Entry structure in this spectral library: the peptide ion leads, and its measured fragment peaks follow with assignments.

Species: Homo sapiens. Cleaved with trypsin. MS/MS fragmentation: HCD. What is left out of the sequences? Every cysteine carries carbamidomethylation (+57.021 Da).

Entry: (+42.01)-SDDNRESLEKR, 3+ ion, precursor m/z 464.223
102.055 318 (a(1))
129.102 28
155.081 34
157.061 52
171.076 28
175.119 127 (y(1))
199.071 197
217.082 116 (a(2))
227.066 141 (b(2)-H2O)
245.077 50 (b(2))
273.174 31 (y(4)^2+)
303.214 200 (y(2))
316.690 67 (y(5)^2+)
342.092 19 (b(3)-H2O)
344.526 32 (y(8)^3+)
360.102 27 (b(3))
371.143 18 (b(6)-H2O^2+)
380.148 29 (b(6)^2+)
382.867 54 (y(9)^3+)
414.245 19 (y(3)-H2O)
414.661 17 (b(7)-H2O^2+)
421.209 62 (y(10)^3+)
423.666 22 (b(7)^2+)
432.257 186 (y(3))
435.215 20
435.548 21
443.218 17
446.542 28
446.869 16
452.216 110
454.219 50
458.220 470 (precursor-H2O^3+)
458.878 21
459.263 39 (y(7)^2+)
487.223 17 (int(NRES))
499.254 18
507.772 42 (y(8)-NH3^2+)
515.224 23 (int(DNRE))
516.283 441 (y(8)^2+)
537.288 18
545.341 82 (y(4))
556.277 24
564.791 81 (y(9)-H2O^2+)
565.286 124 (y(9)-NH3^2+)
565.780 48
573.797 999 (y(9)^2+)
578.789 20
594.801 26
602.254 27
613.794 36
622.305 69 (y(10)-H2O^2+)
622.800 94 (y(10)-NH3^2+)
631.309 850 (y(10)^2+)
632.374 72 (y(5))
636.302 32
652.315 76
741.285 27 (b(6)-H2O)
759.294 34 (b(6))
761.418 29 (y(6))
828.313 42 (b(7)-H2O)
844.387 26
846.321 68 (b(7))
959.405 53 (b(8))
972.473 16
How sure: 99%

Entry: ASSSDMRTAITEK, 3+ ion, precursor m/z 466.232
102.056 220 (imm. E)
110.072 162
113.072 237
120.082 81
129.067 97
129.103 598 (y(1)-H2O)
130.087 431 (y(1)-NH3)
131.082 568 (a(2))
141.066 80 (b(2)-H2O)
143.119 55
147.077 126 (int(SS-CO))
147.114 709 (y(1))
157.062 67 (int(SS-H2O))
159.077 396 (b(2))
175.072 115 (int(SS))
183.114 84
185.166 95
201.124 249
203.104 130 (int(TE-CO))
228.099 67 (b(3)-H2O)
229.120 112
231.099 125 (int(TE))
240.135 89
258.146 264 (y(2)-H2O)
276.169 598
305.696 58
344.147 149
377.205 290 (y(3))
391.195 85
430.545 95
460.239 75 (int(MRTA))
475.263 716 (y(8)^2+)
477.264 69
490.268 144
502.255 128
532.778 198 (y(9)^2+)
539.272 72
544.948 111
545.275 110
561.317 58
573.322 70
576.292 290 (y(10)^2+)
589.337 75
610.805 111 (y(11)-H2O^2+)
619.809 999 (y(11)^2+)
645.315 134
654.321 114 (y(12)-H2O^2+)
663.324 646 (y(12)^2+)
668.319 75
674.368 67
704.362 150
719.363 81
749.328 82
775.403 57
803.412 92
819.387 224
836.360 74 (b(8))
862.412 129
945.455 61
949.441 86
963.461 92
1064.525 64
1092.503 121
1179.537 88
How sure: 99%